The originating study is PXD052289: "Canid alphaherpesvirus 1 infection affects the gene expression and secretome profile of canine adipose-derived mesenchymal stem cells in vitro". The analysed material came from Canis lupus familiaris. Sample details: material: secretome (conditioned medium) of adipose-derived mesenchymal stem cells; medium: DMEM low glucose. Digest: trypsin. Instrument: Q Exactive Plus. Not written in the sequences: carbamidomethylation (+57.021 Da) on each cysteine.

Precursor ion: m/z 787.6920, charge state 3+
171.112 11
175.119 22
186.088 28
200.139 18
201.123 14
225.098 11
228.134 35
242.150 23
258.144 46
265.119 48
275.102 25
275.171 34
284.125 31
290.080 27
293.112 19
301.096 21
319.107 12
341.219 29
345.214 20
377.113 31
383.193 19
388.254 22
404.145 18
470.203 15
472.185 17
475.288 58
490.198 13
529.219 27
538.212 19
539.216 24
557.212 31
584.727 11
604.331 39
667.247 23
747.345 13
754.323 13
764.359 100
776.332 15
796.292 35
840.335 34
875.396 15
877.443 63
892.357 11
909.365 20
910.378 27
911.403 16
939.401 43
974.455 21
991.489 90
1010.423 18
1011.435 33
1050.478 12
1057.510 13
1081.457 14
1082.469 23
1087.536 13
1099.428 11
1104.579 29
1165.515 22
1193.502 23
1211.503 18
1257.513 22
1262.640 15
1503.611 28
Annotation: 186.09 = b2; 200.14 = LN-28 internal; 201.12 = SL internal; 225.10 = SH internal; 228.13 = LN internal; 242.15 = LQ internal; 258.14 = y2-17; 275.17 = y2; 284.13 = PGE internal; 290.08 = CE internal; 301.10 = CSA-18 internal; 319.11 = CSA internal; 341.22 = LNL internal; 377.11 = CES internal; 383.19 = PGEV internal; 388.25 = y3; 470.20 = b9^2; 475.29 = y4; 490.20 = LCES internal; 529.22 = a5; 557.21 = b5; 584.73 = b11-18^2; 604.33 = y5; 764.36 = y6; 776.33 = b8-64; 840.34 = b8; 875.40 = b9-64; 877.44 = y7; 911.40 = a9; 939.40 = b9; 974.46 = y8-17; 991.49 = y8; 1087.54 = y9-17; 1099.43 = b10; 1104.58 = y9; 1193.50 = b12-64; 1257.51 = b12; 1262.64 = y11
Call: GQM[+15.9949]SHPGEVCSALNLCESLQK (0.99)
Modifications: oxidation on M3; Theoretical neutral mass: 2360.0559 Da; Mass error: -0.7 ppm; Intensity explained: 67%; Backbone bonds with an ion: 13 of 20; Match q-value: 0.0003; Residues the ladder does not order: G1-Q2, M3-H5, P6-E8, S11-A12, Q20-K21